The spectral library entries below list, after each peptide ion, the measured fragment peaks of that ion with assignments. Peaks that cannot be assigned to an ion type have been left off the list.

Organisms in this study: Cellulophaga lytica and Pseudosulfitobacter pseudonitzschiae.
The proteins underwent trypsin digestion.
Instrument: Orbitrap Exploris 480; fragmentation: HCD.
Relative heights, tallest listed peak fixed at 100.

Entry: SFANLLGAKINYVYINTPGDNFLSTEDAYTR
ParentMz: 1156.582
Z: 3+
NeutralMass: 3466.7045
mz: [120.081, 136.076, 175.119, 207.113, 216.098, 228.135, 235.108, 249.160, 257.162, 270.110, 276.168, 277.157, 306.146, 329.183, 384.151, 391.200, 420.187, 439.230, 492.242, 505.278, 510.268, 515.263, 516.250, 531.223, 533.272, 618.366, 625.300, 629.341, 638.345, 644.308, 646.356, 646.858, 696.392, 703.389, 754.338, 757.397, 769.412, 774.410, 777.921, 784.355, 784.849, 793.361, 834.473, 843.881, 855.386, 891.897, 942.019, 942.412, 948.452, 981.525, 1015.594, 1055.499, 1129.637, 1150.909, 1202.577, 1292.708, 1391.756, 1431.658, 1488.683, 1554.824, 1585.718, 1667.934, 1686.766, 1800.814]
intensity: [5, 28, 5, 6, 16, 7, 8, 6, 4, 5, 10, 5, 5, 9, 6, 10, 8, 8, 6, 5, 19, 5, 9, 8, 15, 13, 10, 5, 5, 6, 10, 23, 14, 4, 10, 5, 4, 7, 8, 5, 8, 100, 4, 23, 20, 6, 17, 52, 4, 4, 10, 32, 12, 7, 14, 15, 23, 6, 12, 15, 88, 7, 10, 11]
assignment: ["imm. F", "imm. Y", "y1", "a2", "int. NT", "int. NL", "b2", "int. YI-CO", "int. GAK", "int. PGD", "y2", "int. YI", "b3", "int. INT", "int. PGDN", "int. INY", "b4", "y3", "int. YINT", "a5", "y4", "b5-H2O", "b5-NH3", "int. PGDNF", "b5", "a6", "y5", "b6-NH3", "b12-NH3(2+)", "int. PGDNFL", "b6", "b12(2+)", "b13(2+)", "b7", "y6", "b8-NH3", "b14-NH3(2+)", "b8", "b14(2+)", "y14-H2O(2+)", "y14-NH3(2+)", "y14(2+)", "b15(2+)", "y15(2+)", "y7", "y16-H2O(2+)", "b17(2+)", "y8", "y17-H2O(2+)", "b18-H2O(2+)", "b10", "y9", "b11", "parent-NH3(3+)", "y10", "b12", "b13", "y12", "y13", "b14", "y14", "b15", "y15", "y16"]
How sure: 99%